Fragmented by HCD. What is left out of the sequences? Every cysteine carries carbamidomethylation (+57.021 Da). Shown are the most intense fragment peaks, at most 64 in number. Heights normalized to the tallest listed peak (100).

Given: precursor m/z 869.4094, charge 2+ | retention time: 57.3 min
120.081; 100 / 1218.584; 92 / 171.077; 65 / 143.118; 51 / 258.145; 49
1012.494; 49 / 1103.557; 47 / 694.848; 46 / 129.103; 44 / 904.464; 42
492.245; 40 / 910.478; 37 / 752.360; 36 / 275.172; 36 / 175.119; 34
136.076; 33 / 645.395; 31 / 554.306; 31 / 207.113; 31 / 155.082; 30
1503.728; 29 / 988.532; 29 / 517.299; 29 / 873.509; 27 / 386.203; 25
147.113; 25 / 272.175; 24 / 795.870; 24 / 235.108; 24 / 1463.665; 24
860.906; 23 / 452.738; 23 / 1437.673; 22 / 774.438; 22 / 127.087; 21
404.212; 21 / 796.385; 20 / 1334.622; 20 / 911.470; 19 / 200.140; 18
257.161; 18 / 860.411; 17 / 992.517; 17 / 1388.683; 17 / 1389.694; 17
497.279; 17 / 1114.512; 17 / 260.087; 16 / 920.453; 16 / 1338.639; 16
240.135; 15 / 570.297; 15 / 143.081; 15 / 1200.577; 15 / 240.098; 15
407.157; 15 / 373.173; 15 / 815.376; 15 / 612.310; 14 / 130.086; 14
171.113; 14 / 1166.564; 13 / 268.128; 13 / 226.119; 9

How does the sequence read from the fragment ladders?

With a charge of 2+, the precursor at m/z 869.4094 amounts to 1736.804 Da as a neutral molecule.

The y series goes from the C-terminus, and its starting value is water plus a proton (19.018):
y1 147.113: +128.095 = K
y2 275.172: +128.059 = Q
y3 404.212: +129.040 = E
y4 517.299: +113.087 = L/I
y5 645.395: +128.096 = K
y6 774.438: +129.043 = E
y7 873.509: +99.071 = V
y8 988.532: +115.023 = D
y9 1103.557: +115.025 = D
y10 1218.584: +115.027 = D
y12 1388.683: +170.099 = a gap that could be A + V, or G + L/I
y13 1503.728: +115.045 = D
The last y ion falls 234.08 short of MH+, which corresponds to a gap that could be A + Y, or F + S, or M(+15.99) + S

b ladder, read from the N-terminal end, beginning with a proton (1.007):
b2 235.108: +234.101 = a gap that could be A + Y, or F + S, or H + P
b4 407.157: +172.049 = a gap that could be D + G
b 1334.622: +927.465 = an unread stretch
b 1463.665: +129.043 = E
Taking water and the last b ion from MH+ leaves 256.14 = a gap that could be K + Q, or Q + Q

Between the cleavages of b 407.157 and y 1388.683, by the precursor mass: 57.02 = G
Between the cleavages of b 407.157 and y 1218.584, by the precursor mass: 113.08 = L/I

That gives <234.101>DGLDDDVEKLEQK; these steps do not settle the rest. I and L are not distinguished.

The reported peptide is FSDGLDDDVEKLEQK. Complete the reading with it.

FS weighs 234.100, for the gap of 234.101.
The whole peptide comes to 1736.810 Da, against 1736.804 measured.

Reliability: 99%
Assignments: {"y1": 147.11, "y2": 275.17, "y3": 404.21, "y4": 517.30, "y5": 645.40, "y6": 774.44, "y7": 873.51, "y8": 988.53, "y9": 1103.56, "y10": 1218.58, "y12": 1388.68, "y12²⁺": 694.85, "y13": 1503.73, "y13²⁺": 752.36, "y14²⁺": 795.87, "b2": 235.11, "b4": 407.16, "b12": 1334.62, "b13": 1463.67, "y1-H2O": 129.10, "y1-NH3": 130.09, "y2-H2O": 257.16, "y2-NH3": 258.15, "y3-H2O": 386.20, "y10-H2O": 1200.58, "a2": 207.11, "precursor-H2O²⁺": 860.41, "precursor-NH3²⁺": 860.91, "internal GL-CO": 143.12, "internal GL": 171.11, "internal SDG": 260.09, "internal SDGL": 373.17, "Imm-F": 120.08, "y12 iso1": 1389.69}